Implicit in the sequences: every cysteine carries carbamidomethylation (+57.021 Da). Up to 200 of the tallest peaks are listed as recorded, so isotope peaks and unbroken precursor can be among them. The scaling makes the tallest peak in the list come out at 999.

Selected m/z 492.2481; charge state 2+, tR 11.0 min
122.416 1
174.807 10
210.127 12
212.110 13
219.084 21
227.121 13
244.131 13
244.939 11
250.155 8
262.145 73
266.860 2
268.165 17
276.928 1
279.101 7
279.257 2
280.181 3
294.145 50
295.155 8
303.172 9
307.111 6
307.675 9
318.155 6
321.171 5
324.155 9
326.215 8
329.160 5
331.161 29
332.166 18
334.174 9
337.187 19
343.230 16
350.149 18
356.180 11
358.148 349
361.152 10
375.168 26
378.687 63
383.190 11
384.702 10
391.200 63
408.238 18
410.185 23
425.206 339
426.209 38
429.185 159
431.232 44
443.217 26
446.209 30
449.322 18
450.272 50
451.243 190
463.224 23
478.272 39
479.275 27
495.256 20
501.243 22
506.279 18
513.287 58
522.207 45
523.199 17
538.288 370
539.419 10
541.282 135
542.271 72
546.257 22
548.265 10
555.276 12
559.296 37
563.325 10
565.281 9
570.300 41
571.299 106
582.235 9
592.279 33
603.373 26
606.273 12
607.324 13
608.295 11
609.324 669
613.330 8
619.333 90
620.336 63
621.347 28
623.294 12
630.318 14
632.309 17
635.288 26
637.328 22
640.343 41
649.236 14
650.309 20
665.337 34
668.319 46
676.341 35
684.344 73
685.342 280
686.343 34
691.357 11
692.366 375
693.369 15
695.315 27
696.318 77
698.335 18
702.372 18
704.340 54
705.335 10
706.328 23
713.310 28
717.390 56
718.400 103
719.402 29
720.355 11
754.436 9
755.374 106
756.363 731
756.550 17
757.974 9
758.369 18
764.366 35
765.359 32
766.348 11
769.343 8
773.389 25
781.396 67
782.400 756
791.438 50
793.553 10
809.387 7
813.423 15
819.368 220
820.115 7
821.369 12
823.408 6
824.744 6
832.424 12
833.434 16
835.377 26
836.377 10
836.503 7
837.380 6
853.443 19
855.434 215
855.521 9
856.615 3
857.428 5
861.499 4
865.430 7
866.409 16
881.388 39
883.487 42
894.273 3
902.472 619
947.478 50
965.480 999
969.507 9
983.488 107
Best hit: QVM[Oxidation]ALYDK
Certainty: almost certain
Runners-up: none
PTMs: oxidation on M3 | Formula: C43H70N10O14S | Mass error: +2.3 ppm | Explained intensity: 43% | Backbone bonds with an ion: 6 of 7 | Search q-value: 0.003 | Protein: 3-methyl-2-oxobutanoate hydroxymethyltransferase (AM587_10015201, W2HKY0) | Protein's organism: Phytophthora nicotianae | Measured neutral mass: 982.482 Da | Stretches of unproven order: D7-K8
Ion assignments: y2 at 262.145, y3 at 425.206, y4 at 538.288, y5 at 609.324, y6 at 756.363, y6 2+ at 378.687, y7 at 855.434, b3 at 375.168, b4 at 446.209, b5 at 559.296, y2-H2O at 244.131, y6-CH4SO at 692.366, y7-CH4SO at 791.438, b2-H2O at 210.127, b3-NH3 at 358.148, b4-NH3 at 429.185, b5-H2O at 541.282, b5-NH3 at 542.271, b6-H2O at 704.340, b7-CH4SO at 773.389, b7-H2O at 819.368, prec at 983.488, M[Oxidation]AL internal at 332.166, VM[Oxidation]AL internal at 431.232, ALYD internal at 463.224, y3 isotope at 426.209, y6-CH4SO isotope at 693.369

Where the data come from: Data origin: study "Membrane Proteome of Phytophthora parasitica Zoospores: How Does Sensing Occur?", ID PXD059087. Species sampled: Phytophthora nicotianae. The sample: material: zoospore flagella membrane fraction; time: zoospore stage; medium: V8 liquid medium, then 2% water agar for 7 days, zoospores released in water; extract: membrane-enriched (Mem-PER), SDS-PAGE gel band in-gel tryptic digest. The sample was digested using trypsin. Measurements were performed with timsTOF Pro as the instrument.